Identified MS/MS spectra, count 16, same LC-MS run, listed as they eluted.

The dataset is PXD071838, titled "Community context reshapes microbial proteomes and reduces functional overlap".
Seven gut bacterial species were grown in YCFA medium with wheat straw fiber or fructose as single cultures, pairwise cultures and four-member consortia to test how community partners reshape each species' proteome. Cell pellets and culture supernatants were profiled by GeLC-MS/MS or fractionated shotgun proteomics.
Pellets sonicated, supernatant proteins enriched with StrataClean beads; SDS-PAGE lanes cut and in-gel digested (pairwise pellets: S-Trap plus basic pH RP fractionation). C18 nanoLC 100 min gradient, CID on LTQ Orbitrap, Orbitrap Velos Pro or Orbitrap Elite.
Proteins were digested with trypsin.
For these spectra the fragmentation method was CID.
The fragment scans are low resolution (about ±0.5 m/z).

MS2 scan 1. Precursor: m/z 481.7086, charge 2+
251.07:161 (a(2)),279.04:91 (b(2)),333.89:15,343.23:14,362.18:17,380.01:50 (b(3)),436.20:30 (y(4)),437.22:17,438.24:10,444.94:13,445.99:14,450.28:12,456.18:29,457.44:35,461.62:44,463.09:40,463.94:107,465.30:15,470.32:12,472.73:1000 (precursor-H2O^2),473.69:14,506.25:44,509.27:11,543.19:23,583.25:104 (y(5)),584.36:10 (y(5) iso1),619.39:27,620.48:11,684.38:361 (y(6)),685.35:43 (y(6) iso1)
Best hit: DYTFDSSK (0.90)
Modifications: none
Formula: C42H59N9O17
Species: Butyrivibrio fibrisolvens
Measured neutral mass: 961.403 Da

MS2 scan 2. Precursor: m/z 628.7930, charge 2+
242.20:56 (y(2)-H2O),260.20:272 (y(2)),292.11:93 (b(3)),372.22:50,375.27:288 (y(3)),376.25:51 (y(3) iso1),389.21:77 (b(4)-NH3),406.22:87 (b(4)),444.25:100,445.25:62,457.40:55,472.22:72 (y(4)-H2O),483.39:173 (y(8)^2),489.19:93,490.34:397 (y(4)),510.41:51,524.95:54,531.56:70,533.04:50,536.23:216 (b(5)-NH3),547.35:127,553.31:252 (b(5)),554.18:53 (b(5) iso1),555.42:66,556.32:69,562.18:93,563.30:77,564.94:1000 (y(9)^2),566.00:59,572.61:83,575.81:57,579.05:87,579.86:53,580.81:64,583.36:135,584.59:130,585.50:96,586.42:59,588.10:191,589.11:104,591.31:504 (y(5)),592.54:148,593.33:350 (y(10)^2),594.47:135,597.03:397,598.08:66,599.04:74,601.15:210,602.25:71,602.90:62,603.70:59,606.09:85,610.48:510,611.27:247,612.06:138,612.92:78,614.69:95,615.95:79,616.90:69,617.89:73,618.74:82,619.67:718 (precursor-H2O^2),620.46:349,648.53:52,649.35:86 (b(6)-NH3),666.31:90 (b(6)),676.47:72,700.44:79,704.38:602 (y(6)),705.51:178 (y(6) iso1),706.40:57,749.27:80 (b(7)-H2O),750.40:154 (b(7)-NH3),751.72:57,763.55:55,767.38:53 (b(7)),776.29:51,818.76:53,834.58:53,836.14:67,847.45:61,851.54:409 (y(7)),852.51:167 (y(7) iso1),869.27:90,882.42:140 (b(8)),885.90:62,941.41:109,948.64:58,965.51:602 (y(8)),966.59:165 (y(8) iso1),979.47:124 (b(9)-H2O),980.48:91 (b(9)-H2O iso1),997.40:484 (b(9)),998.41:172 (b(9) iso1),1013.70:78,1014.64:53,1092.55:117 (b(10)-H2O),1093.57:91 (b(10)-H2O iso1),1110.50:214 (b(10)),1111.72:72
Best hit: AGYNM[+15.9949]LTDDIK (0.99)
Modifications: oxidation on M5
Formula: C53H85N13O20S
Species: Butyrivibrio fibrisolvens
Measured neutral mass: 1255.571 Da

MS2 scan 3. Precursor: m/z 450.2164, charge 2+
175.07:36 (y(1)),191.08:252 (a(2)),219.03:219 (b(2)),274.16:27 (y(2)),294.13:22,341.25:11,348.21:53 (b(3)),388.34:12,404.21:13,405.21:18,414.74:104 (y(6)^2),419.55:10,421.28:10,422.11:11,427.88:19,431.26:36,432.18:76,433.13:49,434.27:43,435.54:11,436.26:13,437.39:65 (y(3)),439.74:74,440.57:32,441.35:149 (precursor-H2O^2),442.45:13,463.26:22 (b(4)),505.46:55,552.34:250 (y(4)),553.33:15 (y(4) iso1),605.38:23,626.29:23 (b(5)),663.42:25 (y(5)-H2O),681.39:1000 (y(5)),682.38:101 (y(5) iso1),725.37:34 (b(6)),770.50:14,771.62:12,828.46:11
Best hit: AFEDYVR (0.99)
Modifications: none
Formula: C41H58N10O13
Species: Butyrivibrio fibrisolvens
Measured neutral mass: 898.418 Da

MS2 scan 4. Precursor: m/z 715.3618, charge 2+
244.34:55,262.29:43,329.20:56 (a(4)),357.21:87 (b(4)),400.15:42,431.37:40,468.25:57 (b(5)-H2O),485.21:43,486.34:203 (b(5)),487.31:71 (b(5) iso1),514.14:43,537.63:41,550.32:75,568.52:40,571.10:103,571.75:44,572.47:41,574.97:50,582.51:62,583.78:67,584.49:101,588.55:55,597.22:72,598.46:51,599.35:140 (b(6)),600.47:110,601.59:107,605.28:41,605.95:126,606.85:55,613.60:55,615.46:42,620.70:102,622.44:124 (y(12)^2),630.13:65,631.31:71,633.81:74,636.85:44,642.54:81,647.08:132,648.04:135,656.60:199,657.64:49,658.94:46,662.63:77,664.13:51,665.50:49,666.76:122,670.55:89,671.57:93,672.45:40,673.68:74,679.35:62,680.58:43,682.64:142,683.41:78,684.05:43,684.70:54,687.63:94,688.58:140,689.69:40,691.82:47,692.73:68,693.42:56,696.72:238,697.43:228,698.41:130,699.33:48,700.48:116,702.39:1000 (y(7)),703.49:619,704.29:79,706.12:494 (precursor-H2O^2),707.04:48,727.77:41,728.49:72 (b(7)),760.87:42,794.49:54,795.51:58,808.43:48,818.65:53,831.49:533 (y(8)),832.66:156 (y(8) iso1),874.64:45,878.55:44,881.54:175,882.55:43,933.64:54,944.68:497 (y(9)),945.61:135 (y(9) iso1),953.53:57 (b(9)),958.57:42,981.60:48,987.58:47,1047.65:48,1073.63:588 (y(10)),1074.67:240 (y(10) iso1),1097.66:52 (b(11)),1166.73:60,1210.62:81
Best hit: DAGIELEPQGSSVK (0.99)
Modifications: none
Formula: C60H100N16O24
Species: Butyrivibrio fibrisolvens
Measured neutral mass: 1428.709 Da

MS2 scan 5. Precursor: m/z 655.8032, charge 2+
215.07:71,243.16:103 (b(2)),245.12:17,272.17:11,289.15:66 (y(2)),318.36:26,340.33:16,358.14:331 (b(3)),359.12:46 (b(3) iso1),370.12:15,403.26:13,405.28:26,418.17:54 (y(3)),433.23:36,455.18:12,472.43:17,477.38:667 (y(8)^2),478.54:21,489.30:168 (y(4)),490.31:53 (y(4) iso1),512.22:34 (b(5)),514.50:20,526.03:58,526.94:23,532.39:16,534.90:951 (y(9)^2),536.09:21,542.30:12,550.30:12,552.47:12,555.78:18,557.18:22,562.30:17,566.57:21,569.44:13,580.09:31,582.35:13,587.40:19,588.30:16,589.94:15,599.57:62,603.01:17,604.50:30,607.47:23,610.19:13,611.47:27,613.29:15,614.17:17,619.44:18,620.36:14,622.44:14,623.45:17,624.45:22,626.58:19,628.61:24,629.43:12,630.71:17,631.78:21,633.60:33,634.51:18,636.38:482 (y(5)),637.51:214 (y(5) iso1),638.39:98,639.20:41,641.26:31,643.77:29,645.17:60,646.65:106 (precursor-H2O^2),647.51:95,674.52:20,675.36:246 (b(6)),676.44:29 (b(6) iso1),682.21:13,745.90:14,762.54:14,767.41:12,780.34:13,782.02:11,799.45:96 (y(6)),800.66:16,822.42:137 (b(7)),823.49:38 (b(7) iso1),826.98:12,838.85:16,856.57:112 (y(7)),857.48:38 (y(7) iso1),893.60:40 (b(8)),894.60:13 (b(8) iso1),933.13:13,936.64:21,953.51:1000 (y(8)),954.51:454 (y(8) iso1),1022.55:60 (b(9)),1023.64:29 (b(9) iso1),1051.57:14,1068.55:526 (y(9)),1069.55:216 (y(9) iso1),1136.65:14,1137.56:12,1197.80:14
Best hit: LEDPGYFAENR (0.99)
Modifications: none
Formula: C58H83N15O20
Species: Butyrivibrio fibrisolvens
Measured neutral mass: 1309.592 Da

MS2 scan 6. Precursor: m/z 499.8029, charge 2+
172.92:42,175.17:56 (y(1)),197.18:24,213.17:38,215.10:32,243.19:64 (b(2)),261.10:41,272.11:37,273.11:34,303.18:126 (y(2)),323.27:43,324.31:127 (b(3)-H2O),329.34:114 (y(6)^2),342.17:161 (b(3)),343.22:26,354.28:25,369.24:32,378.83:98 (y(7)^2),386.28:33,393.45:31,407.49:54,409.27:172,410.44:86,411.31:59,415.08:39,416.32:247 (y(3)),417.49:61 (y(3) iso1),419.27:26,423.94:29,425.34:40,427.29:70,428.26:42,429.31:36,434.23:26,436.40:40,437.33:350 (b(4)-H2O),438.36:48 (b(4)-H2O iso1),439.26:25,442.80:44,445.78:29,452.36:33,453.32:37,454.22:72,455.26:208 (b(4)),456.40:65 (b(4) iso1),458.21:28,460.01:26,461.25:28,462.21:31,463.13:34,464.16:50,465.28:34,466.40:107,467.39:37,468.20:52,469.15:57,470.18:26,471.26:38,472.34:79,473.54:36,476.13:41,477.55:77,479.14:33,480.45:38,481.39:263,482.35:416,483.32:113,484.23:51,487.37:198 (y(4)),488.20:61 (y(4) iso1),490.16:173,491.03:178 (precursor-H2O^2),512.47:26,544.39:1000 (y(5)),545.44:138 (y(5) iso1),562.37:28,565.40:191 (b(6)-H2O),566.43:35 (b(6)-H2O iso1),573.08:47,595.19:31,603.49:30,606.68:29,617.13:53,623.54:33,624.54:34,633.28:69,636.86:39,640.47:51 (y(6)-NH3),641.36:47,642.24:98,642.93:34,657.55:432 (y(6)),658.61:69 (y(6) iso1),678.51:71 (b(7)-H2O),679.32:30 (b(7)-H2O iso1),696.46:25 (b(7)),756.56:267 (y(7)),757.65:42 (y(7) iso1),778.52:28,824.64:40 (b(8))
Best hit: EIVIGAIQR (0.99)
Modifications: none
Formula: C44H79N13O13
Species: Butyrivibrio fibrisolvens
Measured neutral mass: 997.591 Da

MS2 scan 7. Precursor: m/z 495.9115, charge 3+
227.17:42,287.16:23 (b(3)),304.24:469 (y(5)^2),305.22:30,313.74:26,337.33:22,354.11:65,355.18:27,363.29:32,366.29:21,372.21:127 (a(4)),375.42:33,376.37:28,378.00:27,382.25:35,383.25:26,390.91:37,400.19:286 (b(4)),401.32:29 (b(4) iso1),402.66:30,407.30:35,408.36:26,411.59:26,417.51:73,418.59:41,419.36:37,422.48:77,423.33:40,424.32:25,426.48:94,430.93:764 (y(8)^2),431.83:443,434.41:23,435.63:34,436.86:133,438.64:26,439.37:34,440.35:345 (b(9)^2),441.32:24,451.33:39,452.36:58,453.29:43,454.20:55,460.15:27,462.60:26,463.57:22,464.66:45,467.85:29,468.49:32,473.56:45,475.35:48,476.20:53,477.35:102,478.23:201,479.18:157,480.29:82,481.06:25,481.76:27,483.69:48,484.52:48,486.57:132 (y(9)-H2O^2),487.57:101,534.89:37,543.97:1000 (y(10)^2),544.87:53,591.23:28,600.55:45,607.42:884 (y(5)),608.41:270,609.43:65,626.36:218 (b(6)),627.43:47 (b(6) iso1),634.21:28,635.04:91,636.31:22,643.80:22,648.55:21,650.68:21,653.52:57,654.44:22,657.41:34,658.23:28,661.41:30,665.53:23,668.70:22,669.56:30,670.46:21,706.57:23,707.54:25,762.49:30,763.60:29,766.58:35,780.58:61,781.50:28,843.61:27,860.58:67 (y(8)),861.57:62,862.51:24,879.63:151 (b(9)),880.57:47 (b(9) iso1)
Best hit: GDNIPEPGVPESFK (0.99)
Modifications: none
Formula: C66H100N16O23
Species: Butyrivibrio fibrisolvens
Measured neutral mass: 1484.713 Da

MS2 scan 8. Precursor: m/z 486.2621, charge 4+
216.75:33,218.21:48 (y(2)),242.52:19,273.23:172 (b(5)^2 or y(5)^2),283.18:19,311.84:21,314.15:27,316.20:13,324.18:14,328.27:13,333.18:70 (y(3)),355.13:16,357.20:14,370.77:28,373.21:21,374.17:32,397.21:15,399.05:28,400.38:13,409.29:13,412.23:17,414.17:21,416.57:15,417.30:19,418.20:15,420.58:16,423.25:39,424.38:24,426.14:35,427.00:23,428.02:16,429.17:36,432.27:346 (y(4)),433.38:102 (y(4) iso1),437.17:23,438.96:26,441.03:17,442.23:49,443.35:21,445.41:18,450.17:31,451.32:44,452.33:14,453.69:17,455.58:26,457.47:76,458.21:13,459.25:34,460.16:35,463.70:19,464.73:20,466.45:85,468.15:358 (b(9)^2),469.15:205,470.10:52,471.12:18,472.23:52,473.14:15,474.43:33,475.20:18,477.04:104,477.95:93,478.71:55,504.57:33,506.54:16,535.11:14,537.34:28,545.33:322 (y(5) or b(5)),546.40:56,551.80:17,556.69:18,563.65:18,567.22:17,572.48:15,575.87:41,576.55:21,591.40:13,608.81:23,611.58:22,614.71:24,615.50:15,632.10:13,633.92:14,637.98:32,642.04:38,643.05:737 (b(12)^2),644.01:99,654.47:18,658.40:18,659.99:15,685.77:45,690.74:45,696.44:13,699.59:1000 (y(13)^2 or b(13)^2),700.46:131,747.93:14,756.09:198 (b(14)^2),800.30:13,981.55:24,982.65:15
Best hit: DTSLKVPHGEYGIIVDAK (0.99)
Modifications: none
Formula: C87H140N22O28
Species: Butyrivibrio fibrisolvens
Measured neutral mass: 1941.019 Da

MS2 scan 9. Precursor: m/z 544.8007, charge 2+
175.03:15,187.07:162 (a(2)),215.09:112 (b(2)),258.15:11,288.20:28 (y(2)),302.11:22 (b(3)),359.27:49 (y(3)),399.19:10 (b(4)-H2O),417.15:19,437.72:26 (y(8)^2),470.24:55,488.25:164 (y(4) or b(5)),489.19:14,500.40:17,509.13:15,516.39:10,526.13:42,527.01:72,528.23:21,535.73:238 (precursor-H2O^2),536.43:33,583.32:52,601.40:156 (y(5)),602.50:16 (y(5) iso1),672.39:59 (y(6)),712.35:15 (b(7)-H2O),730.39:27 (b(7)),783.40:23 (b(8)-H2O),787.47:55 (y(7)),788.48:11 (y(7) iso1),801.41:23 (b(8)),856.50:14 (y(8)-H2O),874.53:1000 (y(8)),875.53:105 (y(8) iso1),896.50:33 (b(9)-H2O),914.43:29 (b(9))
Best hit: TISDAIEAIR (0.99)
Modifications: none
Formula: C46H81N13O17
Species: Butyrivibrio fibrisolvens
Measured neutral mass: 1087.587 Da

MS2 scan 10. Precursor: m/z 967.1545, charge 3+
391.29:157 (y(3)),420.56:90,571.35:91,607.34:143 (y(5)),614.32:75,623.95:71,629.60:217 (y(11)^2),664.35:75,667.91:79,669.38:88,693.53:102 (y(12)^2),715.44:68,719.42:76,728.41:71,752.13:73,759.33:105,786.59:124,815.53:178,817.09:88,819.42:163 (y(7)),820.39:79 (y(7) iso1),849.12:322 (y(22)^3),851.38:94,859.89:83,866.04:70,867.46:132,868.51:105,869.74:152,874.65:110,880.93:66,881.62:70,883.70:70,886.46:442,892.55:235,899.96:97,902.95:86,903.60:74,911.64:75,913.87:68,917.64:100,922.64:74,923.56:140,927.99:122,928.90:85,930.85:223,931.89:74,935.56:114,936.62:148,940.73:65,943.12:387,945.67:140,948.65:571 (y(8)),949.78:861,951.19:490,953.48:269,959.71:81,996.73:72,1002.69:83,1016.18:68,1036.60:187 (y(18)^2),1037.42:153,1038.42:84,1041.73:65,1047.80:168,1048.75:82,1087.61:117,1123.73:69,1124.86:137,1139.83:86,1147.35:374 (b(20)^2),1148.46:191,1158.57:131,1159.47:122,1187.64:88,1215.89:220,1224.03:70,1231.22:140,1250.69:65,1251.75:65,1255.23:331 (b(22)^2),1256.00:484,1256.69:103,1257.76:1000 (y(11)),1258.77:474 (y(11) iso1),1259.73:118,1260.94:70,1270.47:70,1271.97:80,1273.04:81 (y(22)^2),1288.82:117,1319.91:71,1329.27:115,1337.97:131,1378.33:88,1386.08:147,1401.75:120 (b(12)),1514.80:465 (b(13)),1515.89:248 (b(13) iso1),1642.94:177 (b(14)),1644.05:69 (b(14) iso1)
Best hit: IIEDEEVSKNDEIKPLVEPDTDPFK (0.90)
Modifications: none
Formula: C128H203N29O47
Species: Butyrivibrio fibrisolvens
Measured neutral mass: 2898.442 Da

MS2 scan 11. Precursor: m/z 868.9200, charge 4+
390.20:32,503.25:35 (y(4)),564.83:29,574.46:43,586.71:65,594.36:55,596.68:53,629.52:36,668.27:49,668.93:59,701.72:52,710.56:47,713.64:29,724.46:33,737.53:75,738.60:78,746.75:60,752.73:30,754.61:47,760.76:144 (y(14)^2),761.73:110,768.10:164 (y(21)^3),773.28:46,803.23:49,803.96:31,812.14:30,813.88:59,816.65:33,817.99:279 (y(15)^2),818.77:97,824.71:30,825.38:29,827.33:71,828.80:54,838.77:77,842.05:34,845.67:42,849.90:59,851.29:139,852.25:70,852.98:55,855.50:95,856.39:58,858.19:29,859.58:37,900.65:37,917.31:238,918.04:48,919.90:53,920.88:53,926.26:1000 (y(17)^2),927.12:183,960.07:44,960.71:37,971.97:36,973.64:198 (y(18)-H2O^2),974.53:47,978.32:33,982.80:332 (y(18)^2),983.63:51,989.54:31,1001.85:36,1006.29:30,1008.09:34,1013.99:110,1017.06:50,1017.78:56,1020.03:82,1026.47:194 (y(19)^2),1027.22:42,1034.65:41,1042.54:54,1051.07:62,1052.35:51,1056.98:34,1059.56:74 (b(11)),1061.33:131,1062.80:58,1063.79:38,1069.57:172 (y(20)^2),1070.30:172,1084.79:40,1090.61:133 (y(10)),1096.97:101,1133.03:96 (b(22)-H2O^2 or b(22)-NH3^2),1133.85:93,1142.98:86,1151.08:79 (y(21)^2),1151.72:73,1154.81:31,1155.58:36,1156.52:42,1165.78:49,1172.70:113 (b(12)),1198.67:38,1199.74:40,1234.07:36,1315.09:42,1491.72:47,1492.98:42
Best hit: SVTEGSNGIDVIYSSLDTDTNITSTQTAVDGRR (0.90)
Modifications: none
Formula: C142H234N42O59
Species: Butyrivibrio fibrisolvens
Measured neutral mass: 3471.651 Da

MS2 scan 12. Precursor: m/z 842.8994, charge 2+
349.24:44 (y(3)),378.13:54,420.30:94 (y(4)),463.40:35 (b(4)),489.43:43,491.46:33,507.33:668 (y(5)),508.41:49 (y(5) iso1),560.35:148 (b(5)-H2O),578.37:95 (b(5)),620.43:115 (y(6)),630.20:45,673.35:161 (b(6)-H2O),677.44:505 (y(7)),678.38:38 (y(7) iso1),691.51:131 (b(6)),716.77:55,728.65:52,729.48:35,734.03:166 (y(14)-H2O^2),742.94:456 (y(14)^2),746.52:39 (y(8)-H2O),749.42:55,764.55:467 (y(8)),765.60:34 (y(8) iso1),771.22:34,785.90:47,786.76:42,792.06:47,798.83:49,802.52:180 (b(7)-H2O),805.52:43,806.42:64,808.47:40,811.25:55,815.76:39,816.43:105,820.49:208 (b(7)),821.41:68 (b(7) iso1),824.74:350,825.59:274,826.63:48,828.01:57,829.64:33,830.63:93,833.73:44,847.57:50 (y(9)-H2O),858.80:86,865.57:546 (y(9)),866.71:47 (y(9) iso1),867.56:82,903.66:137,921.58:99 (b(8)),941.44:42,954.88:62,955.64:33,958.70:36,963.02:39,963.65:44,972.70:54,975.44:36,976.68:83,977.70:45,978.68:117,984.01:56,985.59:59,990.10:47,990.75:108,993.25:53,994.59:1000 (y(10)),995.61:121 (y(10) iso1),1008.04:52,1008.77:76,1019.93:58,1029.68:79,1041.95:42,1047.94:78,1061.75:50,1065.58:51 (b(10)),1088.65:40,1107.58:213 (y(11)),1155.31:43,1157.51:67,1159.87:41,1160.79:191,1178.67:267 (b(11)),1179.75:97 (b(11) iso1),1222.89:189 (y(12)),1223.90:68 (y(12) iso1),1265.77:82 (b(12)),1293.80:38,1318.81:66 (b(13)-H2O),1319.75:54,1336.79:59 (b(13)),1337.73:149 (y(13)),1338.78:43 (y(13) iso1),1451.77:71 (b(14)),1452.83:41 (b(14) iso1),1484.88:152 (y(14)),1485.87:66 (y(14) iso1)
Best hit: SIFDDIETSGISADSK (0.99)
Modifications: none
Formula: C71H113N17O30
Species: Butyrivibrio fibrisolvens
Measured neutral mass: 1683.784 Da

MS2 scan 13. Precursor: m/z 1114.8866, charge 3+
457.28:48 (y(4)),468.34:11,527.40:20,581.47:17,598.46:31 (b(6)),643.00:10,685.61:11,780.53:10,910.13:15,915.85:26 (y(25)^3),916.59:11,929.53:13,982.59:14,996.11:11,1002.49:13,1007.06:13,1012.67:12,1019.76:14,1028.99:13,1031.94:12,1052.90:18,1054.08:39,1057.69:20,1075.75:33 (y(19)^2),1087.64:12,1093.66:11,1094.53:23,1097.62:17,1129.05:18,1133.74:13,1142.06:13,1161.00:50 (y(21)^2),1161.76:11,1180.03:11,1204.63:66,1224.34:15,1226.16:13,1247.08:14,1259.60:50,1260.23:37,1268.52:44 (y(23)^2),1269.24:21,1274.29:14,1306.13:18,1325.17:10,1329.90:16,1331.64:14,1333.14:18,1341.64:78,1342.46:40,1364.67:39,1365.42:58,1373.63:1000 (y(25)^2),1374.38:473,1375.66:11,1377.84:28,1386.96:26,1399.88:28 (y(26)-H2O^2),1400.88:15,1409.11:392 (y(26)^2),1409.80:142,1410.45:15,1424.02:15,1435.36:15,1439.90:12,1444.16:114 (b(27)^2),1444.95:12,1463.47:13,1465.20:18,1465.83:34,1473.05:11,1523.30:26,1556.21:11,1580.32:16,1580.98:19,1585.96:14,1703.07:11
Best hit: ALNDLAPIQSGIM[+15.9949]TTVHAYTGDQMILDGPQR (0.90)
Modifications: oxidation on M13
Formula: C143H232N40O48S2
Measured neutral mass: 3341.638 Da

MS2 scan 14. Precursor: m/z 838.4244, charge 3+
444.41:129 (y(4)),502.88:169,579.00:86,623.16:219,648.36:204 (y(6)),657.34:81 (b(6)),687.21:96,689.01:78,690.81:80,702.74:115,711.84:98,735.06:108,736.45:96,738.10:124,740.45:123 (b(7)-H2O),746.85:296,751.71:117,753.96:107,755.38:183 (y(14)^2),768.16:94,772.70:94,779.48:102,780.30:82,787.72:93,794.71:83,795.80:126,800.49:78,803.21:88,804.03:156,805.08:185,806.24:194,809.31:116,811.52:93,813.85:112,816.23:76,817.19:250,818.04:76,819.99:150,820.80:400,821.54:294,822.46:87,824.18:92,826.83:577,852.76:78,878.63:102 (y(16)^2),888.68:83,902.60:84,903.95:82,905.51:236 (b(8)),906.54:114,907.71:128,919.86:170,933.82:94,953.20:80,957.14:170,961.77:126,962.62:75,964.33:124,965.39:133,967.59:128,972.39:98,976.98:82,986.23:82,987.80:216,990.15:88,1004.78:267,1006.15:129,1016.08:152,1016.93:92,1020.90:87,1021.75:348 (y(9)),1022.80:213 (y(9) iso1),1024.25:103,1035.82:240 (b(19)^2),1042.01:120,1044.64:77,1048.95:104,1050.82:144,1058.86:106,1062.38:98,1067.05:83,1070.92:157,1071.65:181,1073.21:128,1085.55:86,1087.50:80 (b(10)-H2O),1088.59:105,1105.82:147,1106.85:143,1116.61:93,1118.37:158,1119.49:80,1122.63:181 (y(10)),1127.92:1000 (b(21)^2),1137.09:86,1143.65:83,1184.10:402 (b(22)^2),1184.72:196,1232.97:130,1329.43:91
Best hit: IQGMNITFVTSAQTDEEGFALLK (0.90)
Modifications: none
Formula: C111H177N27O37S
Species: Xylanibacter ruminicola
Measured neutral mass: 2512.251 Da

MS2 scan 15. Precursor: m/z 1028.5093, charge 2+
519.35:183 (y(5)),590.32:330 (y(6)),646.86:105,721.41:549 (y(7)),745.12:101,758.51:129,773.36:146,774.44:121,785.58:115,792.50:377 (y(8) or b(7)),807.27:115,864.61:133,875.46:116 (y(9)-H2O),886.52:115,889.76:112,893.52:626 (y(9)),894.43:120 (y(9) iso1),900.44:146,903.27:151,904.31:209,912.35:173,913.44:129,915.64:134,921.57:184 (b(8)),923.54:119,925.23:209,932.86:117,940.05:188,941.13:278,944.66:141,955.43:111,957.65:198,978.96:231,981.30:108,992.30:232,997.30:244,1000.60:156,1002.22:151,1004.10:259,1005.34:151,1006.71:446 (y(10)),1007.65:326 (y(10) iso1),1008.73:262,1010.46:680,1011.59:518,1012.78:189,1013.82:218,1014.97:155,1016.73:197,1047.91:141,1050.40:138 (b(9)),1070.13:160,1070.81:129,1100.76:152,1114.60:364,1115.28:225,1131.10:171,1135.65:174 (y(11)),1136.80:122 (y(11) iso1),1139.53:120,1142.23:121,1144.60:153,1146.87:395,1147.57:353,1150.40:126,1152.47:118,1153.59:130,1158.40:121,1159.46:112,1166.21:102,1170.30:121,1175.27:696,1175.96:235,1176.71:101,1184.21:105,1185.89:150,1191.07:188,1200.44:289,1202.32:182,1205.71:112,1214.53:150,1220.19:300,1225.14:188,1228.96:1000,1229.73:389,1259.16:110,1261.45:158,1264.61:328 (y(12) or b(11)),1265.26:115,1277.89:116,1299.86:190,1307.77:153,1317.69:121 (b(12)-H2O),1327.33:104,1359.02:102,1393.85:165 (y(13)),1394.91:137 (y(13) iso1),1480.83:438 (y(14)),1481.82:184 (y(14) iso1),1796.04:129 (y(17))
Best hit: FIDSLSEEELTAMAGTLTK (0.99)
Modifications: none
Formula: C89H146N20O33S
Species: Butyrivibrio fibrisolvens
Measured neutral mass: 2055.004 Da

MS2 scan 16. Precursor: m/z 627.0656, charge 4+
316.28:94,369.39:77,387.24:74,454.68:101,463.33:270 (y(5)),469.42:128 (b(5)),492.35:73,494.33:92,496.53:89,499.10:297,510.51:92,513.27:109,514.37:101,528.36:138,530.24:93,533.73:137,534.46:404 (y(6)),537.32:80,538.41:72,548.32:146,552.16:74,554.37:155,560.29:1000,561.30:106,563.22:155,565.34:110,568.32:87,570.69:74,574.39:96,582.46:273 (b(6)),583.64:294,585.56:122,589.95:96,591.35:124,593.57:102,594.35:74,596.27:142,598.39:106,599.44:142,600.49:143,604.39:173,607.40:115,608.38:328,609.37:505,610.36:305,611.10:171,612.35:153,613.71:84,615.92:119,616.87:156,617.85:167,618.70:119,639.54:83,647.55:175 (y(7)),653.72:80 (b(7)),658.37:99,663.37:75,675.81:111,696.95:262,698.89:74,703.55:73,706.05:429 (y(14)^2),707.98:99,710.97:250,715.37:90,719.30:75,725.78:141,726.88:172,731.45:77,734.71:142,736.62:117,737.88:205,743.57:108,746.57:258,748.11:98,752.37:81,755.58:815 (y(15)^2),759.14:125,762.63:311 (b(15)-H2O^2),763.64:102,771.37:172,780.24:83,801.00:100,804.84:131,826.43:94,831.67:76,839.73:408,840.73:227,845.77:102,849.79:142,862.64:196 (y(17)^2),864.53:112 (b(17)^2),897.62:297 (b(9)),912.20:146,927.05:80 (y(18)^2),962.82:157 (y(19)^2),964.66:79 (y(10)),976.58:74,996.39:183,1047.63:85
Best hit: IGGQILAEDVVDETTGEMLASAGTK (0.99)
Modifications: none
Formula: C105H177N27O41S
Species: Butyrivibrio fibrisolvens
Measured neutral mass: 2504.233 Da